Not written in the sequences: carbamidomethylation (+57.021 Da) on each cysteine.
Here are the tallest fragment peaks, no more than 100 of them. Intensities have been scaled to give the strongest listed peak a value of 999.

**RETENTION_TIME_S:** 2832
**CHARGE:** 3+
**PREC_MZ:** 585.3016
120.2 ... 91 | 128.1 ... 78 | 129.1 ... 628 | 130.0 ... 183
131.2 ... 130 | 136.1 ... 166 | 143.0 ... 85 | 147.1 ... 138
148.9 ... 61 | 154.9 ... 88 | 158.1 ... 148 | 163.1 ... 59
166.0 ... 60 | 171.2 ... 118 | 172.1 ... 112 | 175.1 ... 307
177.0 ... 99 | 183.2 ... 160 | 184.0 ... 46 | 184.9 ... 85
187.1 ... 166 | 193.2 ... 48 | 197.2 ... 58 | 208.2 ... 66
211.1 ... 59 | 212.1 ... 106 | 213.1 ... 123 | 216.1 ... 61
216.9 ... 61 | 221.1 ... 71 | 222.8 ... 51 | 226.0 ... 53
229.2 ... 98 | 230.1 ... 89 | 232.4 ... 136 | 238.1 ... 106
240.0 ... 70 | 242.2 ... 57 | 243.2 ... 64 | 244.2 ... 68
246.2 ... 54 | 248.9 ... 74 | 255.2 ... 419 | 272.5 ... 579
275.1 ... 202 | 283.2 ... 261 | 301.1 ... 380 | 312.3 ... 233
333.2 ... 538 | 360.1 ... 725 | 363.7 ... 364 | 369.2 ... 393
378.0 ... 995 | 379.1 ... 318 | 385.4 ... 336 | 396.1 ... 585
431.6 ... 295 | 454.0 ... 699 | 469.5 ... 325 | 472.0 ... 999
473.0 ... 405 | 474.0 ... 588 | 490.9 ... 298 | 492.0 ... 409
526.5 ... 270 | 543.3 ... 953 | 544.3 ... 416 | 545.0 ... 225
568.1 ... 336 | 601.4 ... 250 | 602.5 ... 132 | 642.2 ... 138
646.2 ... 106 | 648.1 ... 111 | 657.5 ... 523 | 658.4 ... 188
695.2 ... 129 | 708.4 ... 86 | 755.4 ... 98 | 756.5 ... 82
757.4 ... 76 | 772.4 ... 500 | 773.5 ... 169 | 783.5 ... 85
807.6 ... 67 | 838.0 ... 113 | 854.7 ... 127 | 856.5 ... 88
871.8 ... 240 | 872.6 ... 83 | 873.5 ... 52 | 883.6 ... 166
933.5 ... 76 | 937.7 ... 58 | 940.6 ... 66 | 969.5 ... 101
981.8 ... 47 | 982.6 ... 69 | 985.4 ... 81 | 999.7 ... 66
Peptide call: KLPDM[Oxidation]PGQVDNPLTGR
Assignment confidence: 98%
PTMs: oxidation on M5
Chemical formula: C74H124N22O25S
Monoisotopic mass: 1752.8829 Da
Mass error: +0.1 ppm
Bonds covered: 9 of 15
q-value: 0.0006
Neutral mass: 1752.883 Da
Fragment matches: [(543.3, "y5"), (333.2, "y3"), (657.5, "y6"), (772.4, "y7"), (544.3, "y5+i"), (492.0, "b9^2"), (301.1, "b5^2"), (175.1, "y1"), (601.4, "b5"), (658.4, "y6+i"), (773.5, "y7+i"), (158.1, "y1-NH3"), (602.5, "b5+i"), (755.4, "b7"), (708.4, "y13^2"), (982.6, "b9"), (242.2, "b2")]

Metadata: Sample: Fusarium oxysporum f. sp. lycopersici 4287. Recorded for this sample: strain: 4287; extract: secreted proteins, 3 kDa cutoff concentrate, in-gel trypsin digest. Enzymatic digestion was performed using trypsin. Spectrometer: LTQ Orbitrap Elite. Fragment masses are of low resolution, good to about 0.5 m/z.